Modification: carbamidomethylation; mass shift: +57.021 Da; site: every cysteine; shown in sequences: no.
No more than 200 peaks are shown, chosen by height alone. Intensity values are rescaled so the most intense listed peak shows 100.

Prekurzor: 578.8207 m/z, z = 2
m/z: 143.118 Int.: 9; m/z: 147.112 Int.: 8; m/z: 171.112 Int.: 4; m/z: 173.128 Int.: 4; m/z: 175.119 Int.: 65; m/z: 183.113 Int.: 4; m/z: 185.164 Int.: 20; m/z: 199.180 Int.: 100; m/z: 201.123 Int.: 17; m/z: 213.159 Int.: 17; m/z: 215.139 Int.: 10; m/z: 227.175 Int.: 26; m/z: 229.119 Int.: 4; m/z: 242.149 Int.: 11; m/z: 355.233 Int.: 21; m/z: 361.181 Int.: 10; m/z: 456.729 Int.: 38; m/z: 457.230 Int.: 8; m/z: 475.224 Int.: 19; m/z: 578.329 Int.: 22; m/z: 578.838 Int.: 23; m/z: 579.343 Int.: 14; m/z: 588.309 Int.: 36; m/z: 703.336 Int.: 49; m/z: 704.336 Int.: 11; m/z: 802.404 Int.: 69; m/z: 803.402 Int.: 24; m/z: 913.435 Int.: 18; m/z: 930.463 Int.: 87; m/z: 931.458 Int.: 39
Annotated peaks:
175.119  y(1) +R
361.181  y(3) +AD
475.224  y(4) +N
588.309  y(5) +I
703.336  y(6) +D
802.404  y(7) +V
930.463  y(8) +Q
227.175  b(2) +II
355.233  b(3) +Q
913.435  y(8)-NH3
456.729  y(8)-H2O++
199.180  a(2)
201.123  int DI-CO
229.119  int DI
242.149  int IQ
457.230  y(8)-H2O++ isotope
704.336  y(6) isotope
803.402  y(7) isotope
Rank 1: IIQVDINADR
Match confidence: confident
Formula: C49H85N15O17
Theoretical neutral mass: 1155.6248 Da
Precursor error: +1.8 ppm
Bond coverage: 7 of 9
Measured neutral mass: 1155.627 Da
Order not shown by the fragments: A8-D9

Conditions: Digestion enzyme: trypsin. Instrument: Q Exactive HF.